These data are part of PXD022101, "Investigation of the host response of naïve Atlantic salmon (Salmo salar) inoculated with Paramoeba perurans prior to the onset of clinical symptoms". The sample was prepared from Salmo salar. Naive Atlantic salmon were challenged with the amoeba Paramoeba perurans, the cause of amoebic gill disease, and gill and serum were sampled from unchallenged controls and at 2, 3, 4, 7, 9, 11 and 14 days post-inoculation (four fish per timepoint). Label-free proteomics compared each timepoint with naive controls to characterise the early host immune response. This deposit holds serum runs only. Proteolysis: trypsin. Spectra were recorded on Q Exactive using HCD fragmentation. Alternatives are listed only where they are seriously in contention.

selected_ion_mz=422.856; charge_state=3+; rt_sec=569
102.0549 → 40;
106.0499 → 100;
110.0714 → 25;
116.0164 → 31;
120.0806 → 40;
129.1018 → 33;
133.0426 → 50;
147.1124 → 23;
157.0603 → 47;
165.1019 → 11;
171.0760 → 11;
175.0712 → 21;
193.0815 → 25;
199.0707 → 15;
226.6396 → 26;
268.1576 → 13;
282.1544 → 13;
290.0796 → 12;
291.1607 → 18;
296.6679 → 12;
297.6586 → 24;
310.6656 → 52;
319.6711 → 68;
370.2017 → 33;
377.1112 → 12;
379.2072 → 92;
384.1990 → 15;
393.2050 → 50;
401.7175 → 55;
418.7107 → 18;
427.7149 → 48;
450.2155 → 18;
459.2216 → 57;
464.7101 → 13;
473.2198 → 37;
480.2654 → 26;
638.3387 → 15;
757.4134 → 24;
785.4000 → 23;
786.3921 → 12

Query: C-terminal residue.
That is serine (S).

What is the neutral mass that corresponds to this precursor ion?
Mass (neutral) 1265.546 Da, computed as (m/z − 1.00728) × 3.

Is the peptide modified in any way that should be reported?
Modified: yes (carbamidomethylation on C8).

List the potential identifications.
RVSHTGFC[+57.0215]ESS
Reliability: very strong, 99%
Next best: none

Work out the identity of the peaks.
- 106.0499: y1
- 319.6711: b6^2
- 310.6656: b6-18^2
- 133.0426: immonium C(cam)
- 393.2050: b7^2
- 120.0806: b2-17^2
- 102.0549: immonium E
- 473.2198: b8^2
- 480.2654: b4
- 193.0815: y2
- 110.0714: immonium H
- 757.4134: a7
- 785.4000: b7
- 175.0712: y2-18
- 291.1607: b5^2
- 638.3387: b6
- 384.1990: b7-18^2
- 282.1544: b5-18^2
- 464.7101: b8-17^2
- 290.0796: int C[+57.0215]E
- 377.1112: int C[+57.0215]ES

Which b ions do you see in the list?
b4, b5, b6, b7 and b8.